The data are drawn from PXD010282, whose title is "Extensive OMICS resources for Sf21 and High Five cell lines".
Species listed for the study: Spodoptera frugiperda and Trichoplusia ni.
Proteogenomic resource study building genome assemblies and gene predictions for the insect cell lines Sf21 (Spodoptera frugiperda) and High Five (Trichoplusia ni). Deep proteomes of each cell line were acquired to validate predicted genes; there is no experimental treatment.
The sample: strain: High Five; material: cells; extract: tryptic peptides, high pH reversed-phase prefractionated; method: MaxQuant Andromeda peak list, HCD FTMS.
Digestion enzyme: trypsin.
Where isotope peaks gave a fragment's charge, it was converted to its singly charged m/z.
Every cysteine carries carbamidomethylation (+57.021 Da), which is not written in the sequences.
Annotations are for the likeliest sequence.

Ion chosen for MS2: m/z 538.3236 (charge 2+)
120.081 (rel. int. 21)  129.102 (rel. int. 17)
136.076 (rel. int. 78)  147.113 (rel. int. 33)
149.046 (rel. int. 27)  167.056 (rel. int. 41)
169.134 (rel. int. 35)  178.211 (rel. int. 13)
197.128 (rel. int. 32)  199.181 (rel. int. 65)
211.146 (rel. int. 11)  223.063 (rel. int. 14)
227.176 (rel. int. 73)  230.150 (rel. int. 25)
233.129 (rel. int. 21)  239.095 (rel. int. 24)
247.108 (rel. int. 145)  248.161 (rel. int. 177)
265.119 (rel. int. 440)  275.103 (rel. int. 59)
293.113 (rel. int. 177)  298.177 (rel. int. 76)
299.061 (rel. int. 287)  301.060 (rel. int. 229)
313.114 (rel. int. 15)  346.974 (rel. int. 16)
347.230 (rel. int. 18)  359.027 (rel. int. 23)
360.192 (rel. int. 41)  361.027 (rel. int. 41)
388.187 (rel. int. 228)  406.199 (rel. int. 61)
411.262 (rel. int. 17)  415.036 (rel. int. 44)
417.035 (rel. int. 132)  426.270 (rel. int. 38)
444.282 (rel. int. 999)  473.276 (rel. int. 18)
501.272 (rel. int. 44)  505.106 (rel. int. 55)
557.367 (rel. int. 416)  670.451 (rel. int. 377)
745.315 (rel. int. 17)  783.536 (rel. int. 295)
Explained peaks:
444.282	y4
265.119	a2
557.367	y5
670.451	y6
783.536	y7
388.187	b3-H2O
248.161	y2
293.113	b2
136.076	imm(Y)
298.177	PVT internal
227.176	LL internal
199.181	LL-CO internal
406.199	b3
275.103	b2-H2O
501.272	b4-H2O
426.270	y4-H2O
169.134	PV-CO internal
147.113	y1
197.128	PV internal
230.150	y2-H2O
347.230	y3
129.102	y1-H2O
411.262	IPVT internal
211.146	IP internal
Proposed peptide: EYLLIPVTK (0.99)
Mods: none
Calculated monoisotopic mass: 1074.6325 Da
Matched intensity: 76%
Cleavages seen: 7 of 8
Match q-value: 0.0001
Precursor neutral mass: 1074.633 Da